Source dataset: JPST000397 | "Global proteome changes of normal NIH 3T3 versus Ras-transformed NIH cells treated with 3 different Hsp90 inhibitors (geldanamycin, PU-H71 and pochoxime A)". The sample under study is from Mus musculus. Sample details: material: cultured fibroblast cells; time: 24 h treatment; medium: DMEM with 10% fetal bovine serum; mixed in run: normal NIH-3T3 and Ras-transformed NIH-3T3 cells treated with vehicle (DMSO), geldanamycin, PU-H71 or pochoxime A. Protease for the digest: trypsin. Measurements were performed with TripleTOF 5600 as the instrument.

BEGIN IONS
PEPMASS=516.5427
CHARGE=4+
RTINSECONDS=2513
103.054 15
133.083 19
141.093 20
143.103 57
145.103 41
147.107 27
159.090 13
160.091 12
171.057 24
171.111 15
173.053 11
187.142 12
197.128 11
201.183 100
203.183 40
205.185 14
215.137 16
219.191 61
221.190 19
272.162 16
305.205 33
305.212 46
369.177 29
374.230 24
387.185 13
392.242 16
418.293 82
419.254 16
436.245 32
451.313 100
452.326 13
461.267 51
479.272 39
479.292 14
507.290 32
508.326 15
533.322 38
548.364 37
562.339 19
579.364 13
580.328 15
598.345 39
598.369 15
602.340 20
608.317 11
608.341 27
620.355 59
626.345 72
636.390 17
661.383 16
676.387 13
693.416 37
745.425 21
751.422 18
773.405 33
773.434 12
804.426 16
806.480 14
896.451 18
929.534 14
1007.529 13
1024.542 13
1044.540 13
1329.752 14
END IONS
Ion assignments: 451.313 y1 +K(itraq8), 579.364 y2 +Q, 636.390 y3 +G, 693.416 y4 +G, 392.242 b1 +(itraq8)-S, 479.272 b2 +S, 626.345 b3 +F, 773.405 b4 +F, 562.339 y2-NH3, 676.387 y4-NH3, 461.267 b2-H2O, 598.345 a3, 305.212 tag ion
Assignment: (itraq8)-SSFFVNGLTLGGQK(itraq8) - high
Molecular formula: C80[13C]14H151N23[15N]2O26
Monoisotopic mass: 2062.1672 Da
Mass error: -12.4 ppm
Explained intensity: 28%
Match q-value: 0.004
Protein match: Profilin-1 (Pfn1, P62962)
Residues: 57-70
Organism: Mus musculus